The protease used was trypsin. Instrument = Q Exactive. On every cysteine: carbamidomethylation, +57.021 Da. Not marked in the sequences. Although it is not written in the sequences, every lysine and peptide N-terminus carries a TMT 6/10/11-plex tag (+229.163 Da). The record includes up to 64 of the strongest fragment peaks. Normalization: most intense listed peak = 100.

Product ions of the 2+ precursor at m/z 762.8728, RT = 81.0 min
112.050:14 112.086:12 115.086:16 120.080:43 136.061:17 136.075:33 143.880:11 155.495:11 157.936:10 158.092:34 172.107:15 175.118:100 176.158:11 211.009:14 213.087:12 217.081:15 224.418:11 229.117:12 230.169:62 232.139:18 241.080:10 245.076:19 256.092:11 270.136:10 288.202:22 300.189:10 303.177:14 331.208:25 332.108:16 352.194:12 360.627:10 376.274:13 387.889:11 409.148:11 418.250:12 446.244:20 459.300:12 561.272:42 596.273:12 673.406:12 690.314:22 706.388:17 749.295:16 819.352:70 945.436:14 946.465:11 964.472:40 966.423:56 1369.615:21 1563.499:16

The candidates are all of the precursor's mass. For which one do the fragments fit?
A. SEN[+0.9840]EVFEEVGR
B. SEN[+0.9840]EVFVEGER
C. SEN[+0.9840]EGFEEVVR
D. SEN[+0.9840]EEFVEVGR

Pick D, SEN[+0.9840]EEFVEVGR. Tally of matched b and y ions: 7 for A, 5 for B, 5 for C and 10 for D.

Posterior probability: 0.99
Peak assignments: 175.118 = y1, 232.139 = y2, 331.208 = y3, 706.388 = y6, 964.472 = y8, 446.244 = b2, 561.272 = b3, 690.314 = b4, 819.352 = b5, 966.423 = b6, 158.092 = y1-NH3, 946.465 = y8-H2O, 418.250 = a2, 217.081 = internal EN[+0.9840]-CO, 229.117 = internal VE, 245.076 = internal EN[+0.9840], 112.086 = immonium R-NH3, 120.080 = immonium F, 230.169 = tag ion